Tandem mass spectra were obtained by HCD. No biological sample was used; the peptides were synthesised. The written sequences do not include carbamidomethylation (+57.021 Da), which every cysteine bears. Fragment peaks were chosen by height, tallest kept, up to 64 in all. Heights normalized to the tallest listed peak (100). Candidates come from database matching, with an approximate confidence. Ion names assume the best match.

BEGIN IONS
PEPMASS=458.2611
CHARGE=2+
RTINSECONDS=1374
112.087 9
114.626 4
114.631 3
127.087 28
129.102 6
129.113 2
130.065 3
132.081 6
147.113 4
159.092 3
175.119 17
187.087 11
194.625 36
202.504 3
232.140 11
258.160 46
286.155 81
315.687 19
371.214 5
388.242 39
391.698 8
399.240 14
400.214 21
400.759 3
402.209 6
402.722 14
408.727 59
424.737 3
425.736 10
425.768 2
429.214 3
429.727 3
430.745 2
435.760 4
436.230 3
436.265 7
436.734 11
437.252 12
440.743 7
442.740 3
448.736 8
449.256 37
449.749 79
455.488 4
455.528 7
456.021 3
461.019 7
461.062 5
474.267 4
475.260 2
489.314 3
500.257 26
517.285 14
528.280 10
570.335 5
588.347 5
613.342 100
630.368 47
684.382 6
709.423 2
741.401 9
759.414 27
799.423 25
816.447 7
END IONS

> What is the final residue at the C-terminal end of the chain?
Residue: arginine (R).

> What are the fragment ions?
y1 +R 175.119; y2 +G 232.140; y3 +R 388.242; y4 +E 517.285; y5 +L 630.368; y5++ 315.687; y6 +W 816.447; y6++ 408.727; b2 +VW 286.155; b3 +L 399.240; b4 +E 528.280; b5 +R 684.382; b6 +G 741.401; y3-NH3 371.214; y4-NH3 500.257; y5-NH3 613.342; y6-NH3 799.423; y6-NH3++ 400.214; a2 258.160; p-H2O++ 449.256; p-NH3++ 449.749; internal WLE 429.214; imm. R-NH3 112.087; imm. R 129.113; imm. W 159.092

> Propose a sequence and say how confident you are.
VWLERGR
Conf.: firm, 99%